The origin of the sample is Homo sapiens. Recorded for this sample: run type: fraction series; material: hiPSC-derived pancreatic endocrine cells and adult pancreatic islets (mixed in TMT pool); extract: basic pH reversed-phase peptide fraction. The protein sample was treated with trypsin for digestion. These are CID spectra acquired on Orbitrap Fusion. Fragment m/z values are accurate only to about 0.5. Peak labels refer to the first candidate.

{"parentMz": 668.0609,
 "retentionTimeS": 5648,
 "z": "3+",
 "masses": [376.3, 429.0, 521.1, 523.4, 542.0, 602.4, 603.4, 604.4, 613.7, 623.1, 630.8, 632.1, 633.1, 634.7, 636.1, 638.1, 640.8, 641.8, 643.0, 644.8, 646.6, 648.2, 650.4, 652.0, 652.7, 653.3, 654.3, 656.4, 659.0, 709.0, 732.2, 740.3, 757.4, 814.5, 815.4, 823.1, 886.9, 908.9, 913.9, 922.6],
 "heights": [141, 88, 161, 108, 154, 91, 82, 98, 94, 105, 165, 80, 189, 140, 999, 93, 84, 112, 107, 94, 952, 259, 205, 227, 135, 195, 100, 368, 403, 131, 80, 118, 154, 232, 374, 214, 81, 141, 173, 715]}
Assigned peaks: y(1) = 376.3 | y(2) = 523.4 | y(4) = 757.4 | y(8)++ = 652.7 | y(9)++ = 709.0 | y(11)++ = 823.1 | b(7)++ = 542.0 | b(10)-NH3++ = 732.2 | b(10)++ or y(4)-NH3 = 740.3
Sequence: [TMT6plex]-QVEILNRYPHFK[TMT6plex] [0.99]
Chemical formula: C88[13C]8H150N22[15N]2O22; Mass error: +2.2 ppm; Bonds covered: 7 of 11; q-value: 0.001; Protein: Epoxide hydrolase 1 (EPHX1, P07099); Position in protein: 106-117; Neutral mass: 2001.161 Da; Order not fixed by the main ion series: V2-E3, L5-R7, P9-H10